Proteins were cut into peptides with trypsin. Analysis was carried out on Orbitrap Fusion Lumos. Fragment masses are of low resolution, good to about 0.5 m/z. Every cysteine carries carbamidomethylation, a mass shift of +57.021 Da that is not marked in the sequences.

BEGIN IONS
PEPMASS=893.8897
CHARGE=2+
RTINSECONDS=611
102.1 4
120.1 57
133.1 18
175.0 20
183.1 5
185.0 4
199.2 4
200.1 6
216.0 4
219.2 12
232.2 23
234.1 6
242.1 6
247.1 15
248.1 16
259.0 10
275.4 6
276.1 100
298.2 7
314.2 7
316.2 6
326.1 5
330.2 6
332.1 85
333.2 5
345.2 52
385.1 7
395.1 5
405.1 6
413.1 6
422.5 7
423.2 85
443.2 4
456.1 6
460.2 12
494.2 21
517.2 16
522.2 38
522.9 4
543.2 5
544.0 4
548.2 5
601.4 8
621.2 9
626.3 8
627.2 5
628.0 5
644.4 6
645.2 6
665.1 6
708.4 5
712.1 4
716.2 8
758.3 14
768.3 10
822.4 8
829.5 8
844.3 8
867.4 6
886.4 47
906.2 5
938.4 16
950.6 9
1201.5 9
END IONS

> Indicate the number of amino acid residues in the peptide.
Its length is 16 residues.

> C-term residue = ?
R (arginine).

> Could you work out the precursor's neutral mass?
1785.765 Da = 2 × (m/z − 1.00728).

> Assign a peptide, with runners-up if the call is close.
{"DCFVVSEGANTM(+15.99)DIGR": "99%"}

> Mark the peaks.
immonium F	120.1
y1	175.0
y2	232.2
a2	248.1
b2	276.1
y3	345.2
a3	395.1
b3-H2O	405.1
b3	423.2
y4-NH3	443.2
y4	460.2
a4	494.2
b4	522.2
b5	621.2
y7	822.4
y9	950.6

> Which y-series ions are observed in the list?
y1, y2, y3, y4, y7 and y9.

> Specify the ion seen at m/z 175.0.
For m/z 175.0, the assignment is y1: the last residue (R), charge 1+.

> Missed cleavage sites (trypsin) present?
Missed sites: 0.